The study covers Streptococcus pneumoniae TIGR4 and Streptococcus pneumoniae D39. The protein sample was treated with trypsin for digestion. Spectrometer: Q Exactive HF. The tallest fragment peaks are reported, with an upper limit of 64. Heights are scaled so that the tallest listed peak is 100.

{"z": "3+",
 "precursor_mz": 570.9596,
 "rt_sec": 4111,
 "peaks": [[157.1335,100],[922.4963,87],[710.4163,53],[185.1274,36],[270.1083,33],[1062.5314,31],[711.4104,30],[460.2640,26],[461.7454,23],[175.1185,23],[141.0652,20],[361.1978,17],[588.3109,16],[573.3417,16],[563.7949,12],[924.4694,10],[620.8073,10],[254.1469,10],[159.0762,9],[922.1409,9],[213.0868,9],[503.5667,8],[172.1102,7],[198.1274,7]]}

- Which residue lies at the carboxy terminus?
  Residue: arginine (R).

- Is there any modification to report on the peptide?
  Yes, modified as follows: oxidation on M8.

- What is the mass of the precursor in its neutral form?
  The m/z less the proton mass (1.00728), all multiplied by 3, is 1709.857 Da.

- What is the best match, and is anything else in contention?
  {"ALGTELGM(ox)PDHIVWR": "secure, 99%"}

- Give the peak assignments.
  141.0652 int. GT-H2O, 157.1335 a_2, 159.0762 int. GT, 175.1185 y_1, 185.1274 b_2, 213.0868 int. PD, 361.1978 y_2, 460.2640 y_3, 461.7454 y_7^2, 573.3417 y_4, 710.4163 y_5, 922.4963 y_7

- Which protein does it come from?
  GMP synthase [glutamine-hydrolyzing] (guaA, Q04JQ8, Streptococcus pneumoniae), residues 381 to 395.